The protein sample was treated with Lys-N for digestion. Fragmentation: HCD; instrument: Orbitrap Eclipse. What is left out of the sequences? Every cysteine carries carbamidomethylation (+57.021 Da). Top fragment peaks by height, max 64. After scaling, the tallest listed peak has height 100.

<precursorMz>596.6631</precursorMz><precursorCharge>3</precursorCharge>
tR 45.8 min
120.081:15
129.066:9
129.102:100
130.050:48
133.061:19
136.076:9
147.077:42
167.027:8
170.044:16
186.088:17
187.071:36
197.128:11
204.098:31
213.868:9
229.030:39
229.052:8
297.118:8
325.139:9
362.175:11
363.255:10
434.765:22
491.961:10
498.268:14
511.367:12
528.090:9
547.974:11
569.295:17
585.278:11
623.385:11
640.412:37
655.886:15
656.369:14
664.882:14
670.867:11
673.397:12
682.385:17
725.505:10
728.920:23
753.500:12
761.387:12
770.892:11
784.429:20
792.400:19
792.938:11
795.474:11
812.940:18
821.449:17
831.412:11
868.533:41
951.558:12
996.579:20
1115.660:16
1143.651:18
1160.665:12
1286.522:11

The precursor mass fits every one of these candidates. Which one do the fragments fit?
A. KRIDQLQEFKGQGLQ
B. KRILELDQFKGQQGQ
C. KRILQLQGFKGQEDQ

The answer is B. Per candidate, the matched b and y ions number 2 for A, 14 for B and 3 for C.

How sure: secure, 99%
Fragment matches:
147.077,y1
204.098,y2
792.400,y7
511.367,b4
640.412,b5
753.500,b6
868.533,b7
434.765,b7(2+)
996.579,b8
1143.651,b9
664.882,b11(2+)
728.920,b12(2+)
792.938,b13(2+)
821.449,b14(2+)
129.066,y1-H2O
130.050,y1-NH3
186.088,y2-H2O
187.071,y2-NH3
623.385,b5-NH3
655.886,b11-H2O(2+)
656.369,b11-NH3(2+)
784.429,b13-NH3(2+)
812.940,b14-NH3(2+)
725.505,a6
1115.660,a9
120.081,Imm-F